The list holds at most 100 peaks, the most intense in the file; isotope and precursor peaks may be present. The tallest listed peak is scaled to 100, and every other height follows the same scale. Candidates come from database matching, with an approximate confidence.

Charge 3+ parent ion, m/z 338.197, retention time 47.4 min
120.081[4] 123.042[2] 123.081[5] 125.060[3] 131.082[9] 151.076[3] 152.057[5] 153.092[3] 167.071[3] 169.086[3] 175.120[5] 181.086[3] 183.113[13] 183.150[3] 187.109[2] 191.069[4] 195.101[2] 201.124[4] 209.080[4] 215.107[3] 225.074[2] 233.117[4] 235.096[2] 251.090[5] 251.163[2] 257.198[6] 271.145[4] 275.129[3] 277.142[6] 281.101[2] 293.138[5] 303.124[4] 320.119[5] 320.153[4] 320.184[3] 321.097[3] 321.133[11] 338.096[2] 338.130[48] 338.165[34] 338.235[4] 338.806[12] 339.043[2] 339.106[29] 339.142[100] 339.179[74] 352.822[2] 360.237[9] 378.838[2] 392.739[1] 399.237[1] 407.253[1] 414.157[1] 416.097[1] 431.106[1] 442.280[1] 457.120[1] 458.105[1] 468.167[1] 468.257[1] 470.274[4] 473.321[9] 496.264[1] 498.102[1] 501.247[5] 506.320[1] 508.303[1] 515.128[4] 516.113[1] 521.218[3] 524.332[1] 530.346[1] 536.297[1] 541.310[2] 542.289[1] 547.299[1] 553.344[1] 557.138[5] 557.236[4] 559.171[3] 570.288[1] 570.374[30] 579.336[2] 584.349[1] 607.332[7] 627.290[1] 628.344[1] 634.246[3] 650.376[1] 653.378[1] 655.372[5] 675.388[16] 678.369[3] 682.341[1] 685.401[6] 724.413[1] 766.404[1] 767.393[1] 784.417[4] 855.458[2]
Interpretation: EVVDPLGKR - 99%
Mods: none
Formula: C44H77N13O14
Calculated mass: 1011.5713 Da
Bonds covered: 6 of 8
Measured neutral mass: 1011.569 Da
Marked peaks: 175.12 y1, 201.12 a2, 360.24 y3, 392.74 y7 2+, 473.32 y4, 553.34 y5-NH3, 570.37 y5, 685.40 y6

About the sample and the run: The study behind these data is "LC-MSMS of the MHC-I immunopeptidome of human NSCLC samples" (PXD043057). Sample source (organism): Homo sapiens. Recorded for this sample: material: lung tumor tissue; clinical group: non-small cell lung carcinoma; extract: MHC class I immunoprecipitation (W6/32), eluted peptides. No protease digestion was performed before the peptides were measured. Mass spectrometer: orbitrap.